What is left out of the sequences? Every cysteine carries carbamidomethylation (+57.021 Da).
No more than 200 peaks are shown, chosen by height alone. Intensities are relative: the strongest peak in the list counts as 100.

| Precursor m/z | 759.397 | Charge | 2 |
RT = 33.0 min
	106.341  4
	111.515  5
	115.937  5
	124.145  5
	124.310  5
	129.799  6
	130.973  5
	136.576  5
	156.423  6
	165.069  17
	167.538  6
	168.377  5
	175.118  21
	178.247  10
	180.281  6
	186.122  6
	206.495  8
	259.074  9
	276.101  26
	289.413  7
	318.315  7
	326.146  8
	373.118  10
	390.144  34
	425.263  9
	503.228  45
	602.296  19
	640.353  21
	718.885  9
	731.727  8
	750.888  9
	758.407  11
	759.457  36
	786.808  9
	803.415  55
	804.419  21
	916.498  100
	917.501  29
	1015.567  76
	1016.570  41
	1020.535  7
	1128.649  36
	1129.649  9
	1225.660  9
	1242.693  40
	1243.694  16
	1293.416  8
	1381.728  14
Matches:
1) M(+15.99)QNLVIYNTLHR, firm
Calculated monoisotopic mass: 1516.7820 Da
Intensity explained: 75%
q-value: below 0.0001
From protein: Cysteine--tRNA ligase (cysS, A0A2D3LIE1)
Residues: 1-12
Species: Prevotella intermedia
Neutral mass: 1516.779 Da
Order taken from the database: M1-Q2, N8-T9, L10-H11
Fragment matches:
175.118 → y1
259.074 → b2-NH3
276.101 → b2
326.146 → b3-CH4SO
373.118 → b3-NH3
390.144 → b3
425.263 → y3
503.228 → b4
602.296 → b5
640.353 → y5
750.888 → parent-NH3^2+
803.415 → y6
804.419 → y6 13C
916.498 → y7
917.501 → y7 13C
1015.567 → y8
1016.570 → y8 13C
1128.649 → y9
1129.649 → y9 13C
1225.660 → y10-NH3
1242.693 → y10
1243.694 → y10 13C

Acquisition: The sample is from Prevotella intermedia ATCC 25611 = DSM 20706. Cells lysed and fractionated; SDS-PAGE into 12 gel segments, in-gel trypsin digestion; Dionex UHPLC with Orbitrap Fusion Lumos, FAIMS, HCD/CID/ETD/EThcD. Conditions of this sample: strain: ATCC 25611. Protease used: trypsin. The mass spectrometer used for acquisition was Orbitrap Fusion Lumos.